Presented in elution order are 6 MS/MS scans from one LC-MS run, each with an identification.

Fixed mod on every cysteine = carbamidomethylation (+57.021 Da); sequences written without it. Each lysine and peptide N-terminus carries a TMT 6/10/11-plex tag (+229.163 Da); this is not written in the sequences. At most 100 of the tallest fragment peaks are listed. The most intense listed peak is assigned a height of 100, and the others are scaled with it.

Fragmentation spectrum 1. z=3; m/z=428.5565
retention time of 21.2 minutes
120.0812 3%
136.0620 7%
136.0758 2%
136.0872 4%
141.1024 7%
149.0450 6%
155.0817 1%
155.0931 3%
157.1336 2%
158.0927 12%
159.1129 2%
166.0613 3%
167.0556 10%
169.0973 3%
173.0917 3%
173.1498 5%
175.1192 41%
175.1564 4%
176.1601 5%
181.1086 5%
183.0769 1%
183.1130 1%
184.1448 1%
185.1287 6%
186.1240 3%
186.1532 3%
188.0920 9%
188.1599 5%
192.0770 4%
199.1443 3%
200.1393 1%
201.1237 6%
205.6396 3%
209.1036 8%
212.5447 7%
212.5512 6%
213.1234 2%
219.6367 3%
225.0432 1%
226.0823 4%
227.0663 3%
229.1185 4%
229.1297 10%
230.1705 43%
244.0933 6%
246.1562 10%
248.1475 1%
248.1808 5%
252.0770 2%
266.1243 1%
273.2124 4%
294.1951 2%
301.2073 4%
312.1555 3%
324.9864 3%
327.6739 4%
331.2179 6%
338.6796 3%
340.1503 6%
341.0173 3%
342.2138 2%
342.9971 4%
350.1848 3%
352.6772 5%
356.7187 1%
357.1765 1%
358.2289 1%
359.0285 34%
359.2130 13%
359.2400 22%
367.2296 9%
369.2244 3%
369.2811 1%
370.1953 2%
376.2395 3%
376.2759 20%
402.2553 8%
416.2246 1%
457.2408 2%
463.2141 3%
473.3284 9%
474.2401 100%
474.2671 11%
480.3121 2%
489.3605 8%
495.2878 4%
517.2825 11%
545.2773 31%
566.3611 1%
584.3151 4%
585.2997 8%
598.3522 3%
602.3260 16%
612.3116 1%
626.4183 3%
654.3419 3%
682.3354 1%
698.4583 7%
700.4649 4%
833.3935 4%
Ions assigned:
* 175.1192 = y1 +R
* 246.1562 = y2 +A
* 359.2400 = y3 +I
* 474.2671 = y4 +D
* 602.3260 = y5 +Q
* 370.1953 = y6^2 +H
* 359.2130 = b1 +E
* 474.2401 = b2 +D
* 545.2773 = b3 +A
* 682.3354 = b4 +H
* 463.2141 = b6^2 +QD
* 158.0927 = y1-NH3
* 229.1297 = y2-NH3
* 342.2138 = y3-NH3
* 457.2408 = y4-NH3
* 584.3151 = y5-H2O
* 585.2997 = y5-NH3
* 331.2179 = a1
* 517.2825 = a3
* 654.3419 = a4
* 157.1336 = internal-IA-CO
* 181.1086 = internal-AH-CO
* 185.1287 = internal-IA
* 201.1237 = internal-DI-CO
* 209.1036 = internal-AH
* 229.1185 = internal-DI
* 244.0933 = internal-QD
* 266.1243 = internal-HQ
* 357.1765 = internal-QDI
* 230.1705 = cleaved tag
Interpretation: EDAHQDIAR (prob. 0.99)
Modifications: only the fixed ones; Formula: C50[13C]4H87N16[15N]O19; Calculated mass: 1282.6469 Da; From protein: Phenazine biosynthesis-like domain-containing protein 2 (Pbld2, Q9CXN7); Residues: 32-40

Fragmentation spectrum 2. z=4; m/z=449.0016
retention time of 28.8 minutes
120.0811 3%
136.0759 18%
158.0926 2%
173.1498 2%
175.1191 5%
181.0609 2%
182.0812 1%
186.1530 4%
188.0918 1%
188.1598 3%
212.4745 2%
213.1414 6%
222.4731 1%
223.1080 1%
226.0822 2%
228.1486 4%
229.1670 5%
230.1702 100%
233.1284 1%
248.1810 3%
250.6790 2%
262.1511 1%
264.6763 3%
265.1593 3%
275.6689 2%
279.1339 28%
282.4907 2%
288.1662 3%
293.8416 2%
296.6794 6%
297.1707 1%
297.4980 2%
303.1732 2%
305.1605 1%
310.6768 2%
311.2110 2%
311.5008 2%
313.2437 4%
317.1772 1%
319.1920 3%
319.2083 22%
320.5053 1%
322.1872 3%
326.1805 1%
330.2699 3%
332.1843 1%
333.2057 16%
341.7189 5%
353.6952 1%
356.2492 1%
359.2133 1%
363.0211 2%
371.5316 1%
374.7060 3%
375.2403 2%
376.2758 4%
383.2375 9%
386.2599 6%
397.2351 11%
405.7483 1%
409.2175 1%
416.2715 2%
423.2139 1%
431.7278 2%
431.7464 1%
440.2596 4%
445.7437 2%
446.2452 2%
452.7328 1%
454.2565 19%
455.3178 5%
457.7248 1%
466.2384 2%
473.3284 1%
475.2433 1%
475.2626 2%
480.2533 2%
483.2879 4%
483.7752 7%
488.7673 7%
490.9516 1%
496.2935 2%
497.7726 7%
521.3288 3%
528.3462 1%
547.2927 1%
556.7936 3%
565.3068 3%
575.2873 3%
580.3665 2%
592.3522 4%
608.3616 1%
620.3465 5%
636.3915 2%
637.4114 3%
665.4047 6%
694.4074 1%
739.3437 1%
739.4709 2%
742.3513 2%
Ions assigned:
* 182.0812 = y1 +Y
* 279.1339 = y2 +P
* 636.3915 = y3 +K
* 528.3462 = b3 +R(+28.03)GG
* 264.6763 = b3^2
* 665.4047 = b4 +H
* 333.2057 = b4^2
* 222.4731 = b4^3
* 397.2351 = b5^2 +Q
* 265.1593 = b5^3
* 454.2565 = b6^2 +N
* 303.1732 = b6^3
* 497.7726 = b7^2 +S
* 332.1843 = b7^3
* 445.7437 = b6-NH3^2
* 488.7673 = b7-H2O^2
* 637.4114 = a4
* 608.3616 = internal-SYK
* 136.0759 = Imm-Y
* 230.1702 = cleaved tag
Interpretation: R(+28.03)GGHQNSYKPY (prob. 0.85)
Modifications: dimethylation on R1; Formula: C75[13C]8H127N21[15N]2O21; Calculated mass: 1791.9786 Da; From protein: Heterogeneous nuclear ribonucleoprotein D0 (Hnrnpd, Q60668); Residues: 345-355

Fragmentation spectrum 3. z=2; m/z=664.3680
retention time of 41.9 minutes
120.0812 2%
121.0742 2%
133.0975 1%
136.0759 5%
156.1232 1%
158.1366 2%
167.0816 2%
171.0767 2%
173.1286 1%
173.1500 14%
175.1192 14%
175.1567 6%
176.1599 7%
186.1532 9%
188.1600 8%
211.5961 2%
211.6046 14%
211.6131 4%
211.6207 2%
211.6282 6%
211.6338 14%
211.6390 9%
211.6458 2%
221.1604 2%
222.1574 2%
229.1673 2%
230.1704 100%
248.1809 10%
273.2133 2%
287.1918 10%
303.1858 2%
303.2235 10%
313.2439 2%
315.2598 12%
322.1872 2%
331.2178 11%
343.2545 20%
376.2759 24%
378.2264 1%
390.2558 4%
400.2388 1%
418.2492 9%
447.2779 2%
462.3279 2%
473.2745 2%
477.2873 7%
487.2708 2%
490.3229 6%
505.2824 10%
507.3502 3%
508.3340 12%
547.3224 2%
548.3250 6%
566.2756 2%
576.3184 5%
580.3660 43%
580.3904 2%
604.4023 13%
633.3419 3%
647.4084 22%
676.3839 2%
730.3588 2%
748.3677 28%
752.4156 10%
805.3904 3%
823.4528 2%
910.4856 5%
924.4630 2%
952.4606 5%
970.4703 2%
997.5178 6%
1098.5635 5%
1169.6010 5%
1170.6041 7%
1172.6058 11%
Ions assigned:
* 376.2759 = y1 +K
* 580.3660 = y3 +GF
* 752.4156 = y5 +GD
* 823.4528 = y6 +A
* 910.4856 = y7 +S
* 997.5178 = y8 +S
* 331.2178 = b1 +T
* 418.2492 = b2 +S
* 505.2824 = b3 +S
* 576.3184 = b4 +A
* 633.3419 = b5 +G
* 748.3677 = b6 +D
* 805.3904 = b7 +G
* 952.4606 = b8 +F
* 400.2388 = b2-H2O
* 487.2708 = b3-H2O
* 730.3588 = b6-H2O
* 303.2235 = a1
* 390.2558 = a2
* 477.2873 = a3
* 548.3250 = a4
* 924.4630 = a8
* 120.0812 = Imm-F
* 230.1704 = cleaved tag
Interpretation: TSSAGDGFK (prob. 0.99)
Modifications: only the fixed ones; Formula: C52[13C]8H96N12[15N]2O19; Calculated mass: 1326.7185 Da; From protein: Sterol carrier protein 2 (Scp2, P32020); Residues: 424-432

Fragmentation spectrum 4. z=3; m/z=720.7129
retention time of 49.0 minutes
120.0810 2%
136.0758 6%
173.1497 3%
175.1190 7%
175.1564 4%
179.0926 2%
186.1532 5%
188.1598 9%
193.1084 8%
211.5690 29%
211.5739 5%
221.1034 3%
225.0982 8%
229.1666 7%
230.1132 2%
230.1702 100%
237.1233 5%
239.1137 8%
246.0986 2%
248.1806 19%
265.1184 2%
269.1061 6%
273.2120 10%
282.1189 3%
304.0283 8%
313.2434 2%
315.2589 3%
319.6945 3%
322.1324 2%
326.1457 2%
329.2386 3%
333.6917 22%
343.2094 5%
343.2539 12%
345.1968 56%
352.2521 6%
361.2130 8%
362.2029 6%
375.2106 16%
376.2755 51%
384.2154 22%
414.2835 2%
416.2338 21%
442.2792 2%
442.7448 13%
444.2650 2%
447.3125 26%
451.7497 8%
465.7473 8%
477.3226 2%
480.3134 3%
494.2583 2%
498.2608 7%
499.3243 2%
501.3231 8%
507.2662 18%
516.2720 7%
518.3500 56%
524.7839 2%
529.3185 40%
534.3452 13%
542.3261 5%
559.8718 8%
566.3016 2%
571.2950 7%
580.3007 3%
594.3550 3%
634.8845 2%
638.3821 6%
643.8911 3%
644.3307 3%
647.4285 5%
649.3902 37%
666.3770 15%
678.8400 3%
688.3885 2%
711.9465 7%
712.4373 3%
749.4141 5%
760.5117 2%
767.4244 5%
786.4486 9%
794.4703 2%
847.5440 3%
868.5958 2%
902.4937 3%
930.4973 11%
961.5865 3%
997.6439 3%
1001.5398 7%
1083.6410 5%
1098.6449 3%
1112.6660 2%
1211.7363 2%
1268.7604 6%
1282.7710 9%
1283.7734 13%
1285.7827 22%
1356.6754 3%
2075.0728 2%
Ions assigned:
* 376.2755 = y1 +K
* 447.3125 = y2 +A
* 518.3500 = y3 +A
* 649.3902 = y4 +M
* 786.4486 = y5 +H
* 1001.5398 = y8 +AGS
* 345.1968 = b1 +N(+0.98)
* 416.2338 = b2 +A
* 529.3185 = b3 +I
* 666.3770 = b4 +H
* 333.6917 = b4^2
* 767.4244 = b5 +T
* 384.2154 = b5^2
* 465.7473 = b6^2 +Y
* 516.2720 = b7^2 +T
* 580.3007 = b8^2 +Q
* 644.3307 = b10^2 +AG
* 749.4141 = b5-H2O
* 375.2106 = b5-H2O^2
* 507.2662 = b7-H2O^2
* 571.2950 = b8-H2O^2
* 1356.6754 = b11-H2O
* 678.8400 = b11-H2O^2
* 501.3231 = a3
* 638.3821 = a4
* 221.1034 = internal-HT-H2O
* 225.0982 = internal-SH
* 230.1132 = internal-TQ
* 237.1233 = internal-TY-CO
* 239.1137 = internal-HT
* 265.1184 = internal-TY
* 269.1061 = internal-HM
* 282.1189 = internal-GSH
* 136.0758 = Imm-Y
* 230.1702 = cleaved tag
Interpretation: N(+0.98)AIHTYTQAGSHMAAK (prob. 0.99)
Modifications: deamidation on N1; Formula: C88[13C]8H152N24[15N]2O28S; Calculated mass: 2159.1199 Da; From protein: Catalase (Cat, P24270); Residues: 507-522

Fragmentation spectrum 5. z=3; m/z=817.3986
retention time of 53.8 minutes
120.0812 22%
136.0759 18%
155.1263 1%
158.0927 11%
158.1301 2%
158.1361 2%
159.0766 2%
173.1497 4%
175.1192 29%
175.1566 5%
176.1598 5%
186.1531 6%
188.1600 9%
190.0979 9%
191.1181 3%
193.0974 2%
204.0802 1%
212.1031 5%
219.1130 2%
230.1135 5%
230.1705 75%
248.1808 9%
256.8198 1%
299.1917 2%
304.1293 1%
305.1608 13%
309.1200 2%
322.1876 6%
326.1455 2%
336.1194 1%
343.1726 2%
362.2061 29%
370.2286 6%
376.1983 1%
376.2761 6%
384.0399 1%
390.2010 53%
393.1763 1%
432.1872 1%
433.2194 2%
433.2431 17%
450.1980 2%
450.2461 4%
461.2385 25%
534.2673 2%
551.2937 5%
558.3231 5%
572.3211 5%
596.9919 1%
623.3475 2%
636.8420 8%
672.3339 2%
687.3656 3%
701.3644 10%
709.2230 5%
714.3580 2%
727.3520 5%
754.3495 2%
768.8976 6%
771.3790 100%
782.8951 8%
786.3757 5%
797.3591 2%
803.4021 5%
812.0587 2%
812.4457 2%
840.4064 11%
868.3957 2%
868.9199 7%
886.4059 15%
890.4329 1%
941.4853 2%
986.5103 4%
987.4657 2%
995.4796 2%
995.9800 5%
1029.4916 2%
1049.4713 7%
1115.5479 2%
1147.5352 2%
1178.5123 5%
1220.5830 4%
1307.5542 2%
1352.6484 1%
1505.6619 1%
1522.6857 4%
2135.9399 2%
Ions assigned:
* 175.1192 = y1 +R
* 322.1876 = y2 +F
* 450.2461 = y4 +GA
* 551.2937 = y5 +T
* 714.3580 = y6 +Y
* 771.3790 = y7 +G
* 886.4059 = y8 +N(+0.98)
* 1049.4713 = y9 +Y
* 1178.5123 = y10 +E
* 1307.5542 = y11 +E
* 995.4796 = y15^2
* 390.2010 = b1 +C
* 461.2385 = b2 +A
* 672.3339 = b4 +PN
* 786.3757 = b5 +N
* 572.3211 = b6^2 +K
* 636.8420 = b7^2 +E
* 701.3644 = b8^2 +E
* 782.8951 = b9^2 +Y
* 840.4064 = b10^2 +N(+0.98)
* 868.9199 = b11^2 +G
* 1029.4916 = b14^2 +YTG
* 158.0927 = y1-NH3
* 305.1608 = y2-NH3
* 376.1983 = y3-NH3
* 433.2194 = y4-NH3
* 534.2673 = y5-NH3
* 754.3495 = y7-NH3
* 868.3957 = y8-H2O
* 362.2061 = a1
* 433.2431 = a2
* 159.0766 = internal-TG
* 191.1181 = internal-AF-CO
* 212.1031 = internal-PN
* 219.1130 = internal-AF
* 230.1135 = internal-TGA
* 326.1455 = internal-PNN
* 336.1194 = internal-YN(+0.98)G
* 393.1763 = internal-YTGA
* 812.4457 = internal-PNNKE
* 941.4853 = internal-PNNKEE
* 120.0812 = Imm-F
* 136.0759 = Imm-Y
* 230.1705 = cleaved tag
* 995.9800 = y15^2 13C
Interpretation: CAPNNKEEYN(+0.98)GYTGAFR (prob. 0.99)
Modifications: deamidation on N10; Formula: C101[13C]8H162N26[15N]2O34S; Calculated mass: 2449.1738 Da

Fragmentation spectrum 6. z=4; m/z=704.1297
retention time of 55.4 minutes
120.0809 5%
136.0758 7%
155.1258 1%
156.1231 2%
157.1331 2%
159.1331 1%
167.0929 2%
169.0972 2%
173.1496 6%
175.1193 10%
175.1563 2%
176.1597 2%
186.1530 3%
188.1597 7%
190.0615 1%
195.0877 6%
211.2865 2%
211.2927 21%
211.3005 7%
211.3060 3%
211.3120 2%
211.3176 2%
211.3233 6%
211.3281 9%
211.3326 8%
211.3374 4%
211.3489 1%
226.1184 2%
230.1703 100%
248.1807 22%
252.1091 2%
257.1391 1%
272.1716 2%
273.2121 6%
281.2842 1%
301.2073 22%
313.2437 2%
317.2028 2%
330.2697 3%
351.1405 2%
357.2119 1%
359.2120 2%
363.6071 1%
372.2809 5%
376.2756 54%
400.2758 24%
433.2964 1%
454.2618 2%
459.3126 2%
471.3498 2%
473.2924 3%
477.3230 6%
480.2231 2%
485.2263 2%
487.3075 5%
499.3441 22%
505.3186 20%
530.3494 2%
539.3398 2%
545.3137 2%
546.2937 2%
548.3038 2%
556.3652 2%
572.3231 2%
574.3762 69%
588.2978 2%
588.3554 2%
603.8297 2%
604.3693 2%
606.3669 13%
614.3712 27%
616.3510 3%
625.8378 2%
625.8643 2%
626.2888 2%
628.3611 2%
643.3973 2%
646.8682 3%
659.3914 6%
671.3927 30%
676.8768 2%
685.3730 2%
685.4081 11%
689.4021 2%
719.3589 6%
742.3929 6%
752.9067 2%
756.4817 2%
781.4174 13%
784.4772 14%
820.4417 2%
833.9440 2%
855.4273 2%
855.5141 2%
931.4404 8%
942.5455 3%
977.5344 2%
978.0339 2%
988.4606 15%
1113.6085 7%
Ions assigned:
* 376.2756 = y1 +K
* 477.3230 = y2 +T
* 574.3762 = y3 +P
* 689.4021 = y4 +D
* 820.4417 = y5 +M
* 646.8682 = y7^2 +KD
* 752.9067 = y9^2 +PD
* 781.4174 = y10^2 +G
* 301.2073 = b1 +A
* 400.2758 = b2 +V
* 499.3441 = b3 +V
* 614.3712 = b4 +N(+0.98)
* 671.3927 = b5 +G
* 784.4772 = b6 +L
* 855.5141 = b7 +A
* 942.5455 = b8 +S
* 1113.6085 = b10 +GN
* 625.8378 = b11^2 +H
* 459.3126 = y2-H2O
* 556.3652 = y3-H2O
* 273.2121 = a1
* 372.2809 = a2
* 471.3498 = a3
* 643.3973 = a5
* 756.4817 = a6
* 167.0929 = internal-HG-CO
* 195.0877 = internal-HG
* 252.1091 = internal-NH
* 473.2924 = internal-DK
* 685.3730 = internal-PDKD
* 719.3589 = internal-DKDM
* 931.4404 = internal-PDKDMD
* 230.1703 = cleaved tag
Interpretation: AVVN(+0.98)GLASGNHGPDKDMDPTK selected as M+2 (prob. 0.90)
Modifications: deamidation on N4; Formula: C112[13C]12H202N29[15N]3O39S; Calculated mass: 2810.4841 Da; From protein: Sorbin and SH3 domain-containing protein 1 (Sorbs1, Q62417); Residues: 12-32

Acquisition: organism=Mus musculus. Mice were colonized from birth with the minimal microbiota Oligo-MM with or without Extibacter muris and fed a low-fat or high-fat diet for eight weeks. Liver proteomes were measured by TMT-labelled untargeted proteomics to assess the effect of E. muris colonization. Sample conditions: material: liver. Protease: trypsin. Instrument = Q Exactive HF.